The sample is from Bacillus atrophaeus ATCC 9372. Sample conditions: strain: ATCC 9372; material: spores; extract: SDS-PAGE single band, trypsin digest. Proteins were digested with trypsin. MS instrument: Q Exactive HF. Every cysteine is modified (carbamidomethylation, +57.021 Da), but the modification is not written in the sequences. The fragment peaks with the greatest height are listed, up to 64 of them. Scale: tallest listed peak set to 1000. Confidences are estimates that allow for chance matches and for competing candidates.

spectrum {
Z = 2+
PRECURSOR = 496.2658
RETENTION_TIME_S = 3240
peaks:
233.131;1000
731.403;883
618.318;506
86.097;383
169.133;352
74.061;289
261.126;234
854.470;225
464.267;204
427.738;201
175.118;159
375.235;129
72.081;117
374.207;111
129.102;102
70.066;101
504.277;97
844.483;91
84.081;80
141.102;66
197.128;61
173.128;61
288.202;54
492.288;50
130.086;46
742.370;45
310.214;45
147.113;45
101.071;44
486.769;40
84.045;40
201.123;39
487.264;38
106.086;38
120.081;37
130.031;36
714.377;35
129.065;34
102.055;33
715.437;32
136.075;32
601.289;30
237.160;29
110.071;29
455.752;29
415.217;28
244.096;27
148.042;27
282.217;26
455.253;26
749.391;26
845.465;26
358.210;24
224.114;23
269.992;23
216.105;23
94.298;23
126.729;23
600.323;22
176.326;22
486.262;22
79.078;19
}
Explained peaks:
m/z 175.118: y1 +R
m/z 288.202: y2 +L
m/z 375.235: y3 +S
m/z 504.277: y4 +E
m/z 618.318: y5 +N
m/z 731.403: y6 +L
m/z 844.483: y7 +I
m/z 261.126: b2 +M[+15.9949]I
m/z 374.207: b3 +L
m/z 358.210: y3-NH3
m/z 486.262: y4-H2O
m/z 601.289: y5-NH3
m/z 714.377: y6-NH3
m/z 197.128: b2-CH4SO
m/z 310.214: b3-CH4SO
m/z 233.131: a2
m/z 464.267: precursor-CH4SO^2
m/z 487.264: precursor-H2O^2
m/z 173.128: int. SL-CO
m/z 201.123: int. SL
m/z 84.045: immonium E-H2O
m/z 86.097: immonium L/I
m/z 102.055: immonium E
Ranked matches:
#1 M[+15.9949]ILNESLR (0.99)
Calculated monoisotopic mass: 990.5168 Da
Precursor mass error: +0.2 ppm
Cleavages seen: 7 of 7
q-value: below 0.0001
Protein: Bifunctional cytochrome P450/NADPH--P450 reductase (BATR1942_01195, A0ABN3Z921)
Location: 319-326
Organism: Bacillus atrophaeus
Measured neutral mass: 990.517 Da